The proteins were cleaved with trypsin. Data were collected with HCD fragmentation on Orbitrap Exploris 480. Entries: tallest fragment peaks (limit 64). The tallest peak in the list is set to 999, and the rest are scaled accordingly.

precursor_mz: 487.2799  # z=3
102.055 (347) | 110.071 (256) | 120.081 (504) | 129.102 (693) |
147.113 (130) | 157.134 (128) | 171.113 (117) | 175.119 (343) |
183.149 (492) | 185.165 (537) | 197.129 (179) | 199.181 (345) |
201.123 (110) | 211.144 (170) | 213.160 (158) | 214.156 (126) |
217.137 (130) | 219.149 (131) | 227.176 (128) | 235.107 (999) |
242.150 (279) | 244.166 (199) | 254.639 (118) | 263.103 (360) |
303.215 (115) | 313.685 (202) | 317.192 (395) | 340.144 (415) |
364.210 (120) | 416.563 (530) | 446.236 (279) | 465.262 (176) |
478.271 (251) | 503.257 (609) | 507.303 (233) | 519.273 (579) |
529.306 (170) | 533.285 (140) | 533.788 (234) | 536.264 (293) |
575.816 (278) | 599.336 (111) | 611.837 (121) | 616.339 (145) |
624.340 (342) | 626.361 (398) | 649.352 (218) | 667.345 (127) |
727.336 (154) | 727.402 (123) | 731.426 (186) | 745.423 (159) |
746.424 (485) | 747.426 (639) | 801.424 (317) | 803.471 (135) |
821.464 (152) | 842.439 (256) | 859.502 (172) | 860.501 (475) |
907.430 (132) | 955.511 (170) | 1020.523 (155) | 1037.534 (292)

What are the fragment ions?
102.055  E immonium
120.081  F immonium
175.119  y1
185.165  a2
213.160  b2
416.563  y11+++
507.303  y4
519.273  y9++
575.816  y10++
624.340  y11++
821.464  y7
1037.534  y9

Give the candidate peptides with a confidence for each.
LVPLSESNIFKGR
Certainty: 0.99
Other candidates: none
Probable co-eluting peptide: AMHPVLEELKGQIGEAAR [z=4] - y3 317.192, b3 340.144, y4 446.236, y5 503.257, b5 536.264, y6 616.339, b6 649.352, y8 801.424, b8 907.430, b9 1020.523